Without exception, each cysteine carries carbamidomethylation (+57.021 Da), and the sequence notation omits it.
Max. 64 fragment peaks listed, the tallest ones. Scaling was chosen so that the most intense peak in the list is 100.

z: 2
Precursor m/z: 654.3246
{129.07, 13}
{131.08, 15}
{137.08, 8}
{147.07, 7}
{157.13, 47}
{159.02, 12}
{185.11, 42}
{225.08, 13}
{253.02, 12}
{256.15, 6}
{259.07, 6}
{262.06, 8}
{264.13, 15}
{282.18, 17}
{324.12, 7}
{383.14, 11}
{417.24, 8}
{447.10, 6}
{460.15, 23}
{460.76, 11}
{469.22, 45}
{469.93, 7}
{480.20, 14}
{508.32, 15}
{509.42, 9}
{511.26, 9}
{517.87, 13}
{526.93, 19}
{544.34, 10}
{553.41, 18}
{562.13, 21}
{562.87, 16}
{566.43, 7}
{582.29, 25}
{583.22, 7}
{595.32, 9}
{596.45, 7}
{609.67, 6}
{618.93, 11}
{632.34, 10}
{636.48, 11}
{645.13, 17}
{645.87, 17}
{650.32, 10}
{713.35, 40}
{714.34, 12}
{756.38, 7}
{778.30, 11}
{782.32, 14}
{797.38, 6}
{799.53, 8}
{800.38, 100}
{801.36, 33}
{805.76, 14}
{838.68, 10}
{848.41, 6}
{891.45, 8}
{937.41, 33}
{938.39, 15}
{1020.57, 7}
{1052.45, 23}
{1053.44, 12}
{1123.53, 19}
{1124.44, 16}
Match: ALADHSMAQTPR[Label:13C(6)15N(4)]
Posterior probability: 99%
Modifications: a heavy SILAC label on R12
Formula: C47[13C]6H88N14[15N]4O18S
Monoisotopic mass: 1306.6327 Da
Mass error: +1.5 ppm
Order not fixed by the main ion series: L2-A3, P11-R12
Ions assigned:
y7 800.38
a2 157.13
y8^2 469.22
y1 or b2 185.11
y6 713.35
y8 937.41
y7 M+1 801.36
y5 582.29
y9 1052.45
y9^2 526.93
y10 or b11 1123.53
y10-H2O^2 or b11-H2O^2 553.41
precursor-H2O^2 645.13
y2 282.18
y2-H2O 264.13
y8 M+1 938.39
b5 508.32
a5 480.20
y7-H2O 782.32
y9-H2O^2 517.87
y6 M+1 714.34
y9 M+1 1053.44
y3 383.14
y11^2 618.93
b6 595.32
y4 511.26
y5 M+1 583.22
b3 256.15
b8 797.38

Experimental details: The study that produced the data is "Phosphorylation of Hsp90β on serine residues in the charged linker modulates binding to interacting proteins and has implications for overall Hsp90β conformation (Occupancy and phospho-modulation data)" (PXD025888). Sample source (organism): Homo sapiens. The spectra were recorded on Orbitrap Fusion. Fragment tolerance: 0.5 m/z.